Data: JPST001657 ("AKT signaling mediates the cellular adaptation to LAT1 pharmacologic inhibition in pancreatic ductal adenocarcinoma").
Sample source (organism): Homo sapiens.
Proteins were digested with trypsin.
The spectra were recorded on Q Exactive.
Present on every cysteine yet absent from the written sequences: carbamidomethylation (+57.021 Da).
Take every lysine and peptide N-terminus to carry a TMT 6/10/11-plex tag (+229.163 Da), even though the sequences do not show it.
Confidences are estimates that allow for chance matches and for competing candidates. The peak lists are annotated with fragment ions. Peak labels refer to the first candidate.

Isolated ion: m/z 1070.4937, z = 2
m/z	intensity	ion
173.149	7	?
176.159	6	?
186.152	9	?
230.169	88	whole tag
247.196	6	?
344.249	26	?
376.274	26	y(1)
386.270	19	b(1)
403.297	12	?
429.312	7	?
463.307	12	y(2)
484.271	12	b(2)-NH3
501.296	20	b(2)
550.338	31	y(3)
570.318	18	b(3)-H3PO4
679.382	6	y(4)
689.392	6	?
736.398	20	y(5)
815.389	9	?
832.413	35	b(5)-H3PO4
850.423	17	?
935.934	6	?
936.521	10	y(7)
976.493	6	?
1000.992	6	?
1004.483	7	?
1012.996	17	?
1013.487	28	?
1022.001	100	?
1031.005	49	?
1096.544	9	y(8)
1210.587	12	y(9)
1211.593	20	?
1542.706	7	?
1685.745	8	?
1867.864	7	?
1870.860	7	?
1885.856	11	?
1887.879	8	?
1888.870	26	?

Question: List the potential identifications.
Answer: RDS[Phospho]FDNCSLGESSK, secure, 99%

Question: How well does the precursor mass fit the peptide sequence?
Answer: +0.9 ppm, based on a calculated m/z of 1070.4927.